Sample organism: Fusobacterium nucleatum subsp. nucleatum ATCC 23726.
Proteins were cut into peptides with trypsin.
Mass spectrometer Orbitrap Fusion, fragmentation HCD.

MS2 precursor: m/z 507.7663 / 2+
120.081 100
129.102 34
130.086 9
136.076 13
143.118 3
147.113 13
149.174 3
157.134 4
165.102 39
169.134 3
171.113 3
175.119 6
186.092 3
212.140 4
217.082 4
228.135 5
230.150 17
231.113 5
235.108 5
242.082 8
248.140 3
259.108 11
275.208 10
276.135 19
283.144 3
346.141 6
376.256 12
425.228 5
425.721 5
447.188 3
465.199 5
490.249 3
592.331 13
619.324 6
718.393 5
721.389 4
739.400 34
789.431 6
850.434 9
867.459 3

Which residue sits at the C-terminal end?
Lysine (K)

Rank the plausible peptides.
{"FQFSETKK": "99%"}

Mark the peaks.
120.08 (immonium F), 739.40 (y6), 129.10 (y1-H2O), 276.14 (b2), 230.15 (internal-TK), 592.33 (y5), 147.11 (y1), 376.26 (y3), 259.11 (b2-NH3), 275.21 (y2), 850.43 (y7-NH3), 130.09 (y1-NH3), 425.72 (y7-NH3(2+)), 425.23 (y7-H2O(2+)), 235.11 (internal-FS), 465.20 (internal-FSET), 721.39 (y6-H2O), 212.14 (internal-TK-H2O), 217.08 (internal-SE), 867.46 (y7), 248.14 (a2)

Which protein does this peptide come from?
Outer membrane protein (HMPREF0397_1767, D5REY2), residues 31 to 38.

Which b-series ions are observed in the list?
b2.

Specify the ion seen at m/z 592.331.
Identity of m/z 592.331: y5 - the last 5 residues (SETKK), charge 1+.